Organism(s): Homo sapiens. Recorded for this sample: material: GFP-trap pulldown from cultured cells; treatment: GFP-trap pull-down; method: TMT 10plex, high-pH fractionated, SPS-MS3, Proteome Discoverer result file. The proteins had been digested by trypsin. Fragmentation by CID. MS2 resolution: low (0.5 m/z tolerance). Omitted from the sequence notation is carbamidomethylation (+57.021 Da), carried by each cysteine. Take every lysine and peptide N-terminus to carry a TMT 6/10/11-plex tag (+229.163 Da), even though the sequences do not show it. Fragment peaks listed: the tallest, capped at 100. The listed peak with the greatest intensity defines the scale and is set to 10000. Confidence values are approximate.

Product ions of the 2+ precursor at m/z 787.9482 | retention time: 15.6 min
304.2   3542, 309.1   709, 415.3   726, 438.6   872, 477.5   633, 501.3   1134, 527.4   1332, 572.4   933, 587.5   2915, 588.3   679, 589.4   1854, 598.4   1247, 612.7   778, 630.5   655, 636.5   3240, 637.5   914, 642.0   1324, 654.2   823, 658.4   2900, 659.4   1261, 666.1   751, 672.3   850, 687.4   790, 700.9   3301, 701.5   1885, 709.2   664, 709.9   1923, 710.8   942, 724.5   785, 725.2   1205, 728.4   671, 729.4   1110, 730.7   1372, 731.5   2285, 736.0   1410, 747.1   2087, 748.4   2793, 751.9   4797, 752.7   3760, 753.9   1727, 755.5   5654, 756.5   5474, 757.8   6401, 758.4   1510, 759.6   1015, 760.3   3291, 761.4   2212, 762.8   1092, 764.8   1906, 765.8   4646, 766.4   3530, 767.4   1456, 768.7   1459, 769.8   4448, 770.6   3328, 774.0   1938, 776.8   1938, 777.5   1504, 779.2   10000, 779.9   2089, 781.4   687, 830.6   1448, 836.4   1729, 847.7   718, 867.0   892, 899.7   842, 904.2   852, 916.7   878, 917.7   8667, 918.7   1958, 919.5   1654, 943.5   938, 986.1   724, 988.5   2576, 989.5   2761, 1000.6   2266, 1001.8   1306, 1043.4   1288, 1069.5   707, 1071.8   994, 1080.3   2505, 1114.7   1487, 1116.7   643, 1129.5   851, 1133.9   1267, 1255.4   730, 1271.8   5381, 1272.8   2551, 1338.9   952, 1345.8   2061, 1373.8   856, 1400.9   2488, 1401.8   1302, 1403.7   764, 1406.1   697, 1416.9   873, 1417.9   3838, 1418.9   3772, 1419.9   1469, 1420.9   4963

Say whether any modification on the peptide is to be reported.
No.

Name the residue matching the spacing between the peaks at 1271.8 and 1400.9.
The gap equals 129.1 and corresponds to glutamate (E), which has a residue mass of 129.0.

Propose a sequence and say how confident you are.
KASTAPGAEER
Match probability: 95%
Next best: none

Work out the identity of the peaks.
304.2 y2
658.4 y6
729.4 y7
830.6 y8
988.5 y10
587.5 b1
917.7 b5
1071.8 b7
1271.8 b9
636.5 b9++
1400.9 b10
415.3 y3-H2O
728.4 b3-NH3
899.7 b5-H2O
630.5 a2
1114.7 a8
779.2 p-H2O++
659.4 y6 M+1
918.7 b5 M+1
1272.8 b9 M+1
1401.8 b10 M+1

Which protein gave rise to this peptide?
Isoform 2 of ADP-ribosylation factor-like protein 6-interacting protein 4 (ARL6IP4, Q66PJ3-2), residues 229 to 239 (shared; other genes: 1).

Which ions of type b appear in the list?
b1, b5, b7, b9 and b10.